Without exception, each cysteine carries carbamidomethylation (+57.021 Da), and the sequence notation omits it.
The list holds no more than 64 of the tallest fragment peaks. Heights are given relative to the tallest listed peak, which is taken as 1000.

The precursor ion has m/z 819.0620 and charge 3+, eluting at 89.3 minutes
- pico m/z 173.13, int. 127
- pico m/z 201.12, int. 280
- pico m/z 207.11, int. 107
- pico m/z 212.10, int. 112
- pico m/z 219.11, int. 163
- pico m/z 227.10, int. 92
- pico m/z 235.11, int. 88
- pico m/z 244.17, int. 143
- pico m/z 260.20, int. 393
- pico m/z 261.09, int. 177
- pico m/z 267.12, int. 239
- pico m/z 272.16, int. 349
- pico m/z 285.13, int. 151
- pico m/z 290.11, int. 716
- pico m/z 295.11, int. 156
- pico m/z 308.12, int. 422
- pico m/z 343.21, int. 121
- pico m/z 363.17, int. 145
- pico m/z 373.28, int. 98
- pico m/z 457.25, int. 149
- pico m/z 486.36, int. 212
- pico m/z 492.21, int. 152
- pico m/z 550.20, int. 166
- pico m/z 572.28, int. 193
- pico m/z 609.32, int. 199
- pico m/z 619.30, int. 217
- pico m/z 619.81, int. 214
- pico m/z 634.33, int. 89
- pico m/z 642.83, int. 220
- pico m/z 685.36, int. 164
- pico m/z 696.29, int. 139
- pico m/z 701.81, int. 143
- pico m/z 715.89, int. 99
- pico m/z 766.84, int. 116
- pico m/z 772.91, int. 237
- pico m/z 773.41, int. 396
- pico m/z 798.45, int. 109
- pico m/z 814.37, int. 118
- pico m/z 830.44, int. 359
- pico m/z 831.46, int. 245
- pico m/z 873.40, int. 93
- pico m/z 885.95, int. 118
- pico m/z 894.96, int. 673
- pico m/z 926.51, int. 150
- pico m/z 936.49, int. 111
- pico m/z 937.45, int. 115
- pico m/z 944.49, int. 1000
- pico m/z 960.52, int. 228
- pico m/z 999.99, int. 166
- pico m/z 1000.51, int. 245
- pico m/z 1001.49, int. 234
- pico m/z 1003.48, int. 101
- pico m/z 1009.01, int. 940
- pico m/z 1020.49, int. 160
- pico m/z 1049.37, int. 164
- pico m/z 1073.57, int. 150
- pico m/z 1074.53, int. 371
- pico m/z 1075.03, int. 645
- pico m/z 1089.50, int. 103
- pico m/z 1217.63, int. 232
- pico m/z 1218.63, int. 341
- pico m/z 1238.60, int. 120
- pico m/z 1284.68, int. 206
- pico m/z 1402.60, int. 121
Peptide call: GSYMEVEDNRSQVETEDLILK (very high)
Calculated monoisotopic mass: 2454.1584 Da
Precursor error: +2.3 ppm
Intensity explained: 52%
Bonds covered: 11 of 20
Taxon: Mus musculus
Order taken from the database: G1-Y3, R10-V13, E14-D17, L20-K21
Fragment assignments: [(260.20, "y2"), (261.09, "internal ME"), (267.12, "internal YM-CO"), (290.11, "b3-H2O"), (295.11, "internal YM"), (308.12, "b3"), (373.28, "y3"), (486.36, "y4"), (550.20, "b5-H2O"), (715.89, "y12 2+"), (772.91, "y13 2+"), (830.44, "y14 2+"), (885.95, "y15-H2O 2+"), (894.96, "y15 2+"), (944.49, "y16 2+"), (960.52, "y8"), (999.99, "y17-H2O 2+"), (1000.51, "y17-NH3 2+"), (1009.01, "y17 2+"), (1074.53, "y18 2+"), (1075.03, "y18 2+ isotope"), (1089.50, "b19-H2O 2+")]

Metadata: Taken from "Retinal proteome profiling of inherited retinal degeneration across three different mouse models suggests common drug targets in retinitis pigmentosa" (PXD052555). The analysed material came from Mus musculus. Frozen retinas ground in liquid nitrogen, lysed in SDC buffer, reduced with TCEP, alkylated with chloroacetamide, digested with Lys-C and trypsin, desalted on C18; label-free DDA LC-MS/MS on Q Exactive, MaxQuant/MaxLFQ quantification. Proteins were digested with trypsin. The measurements used Q Exactive as the mass spectrometer and HCD for fragmentation.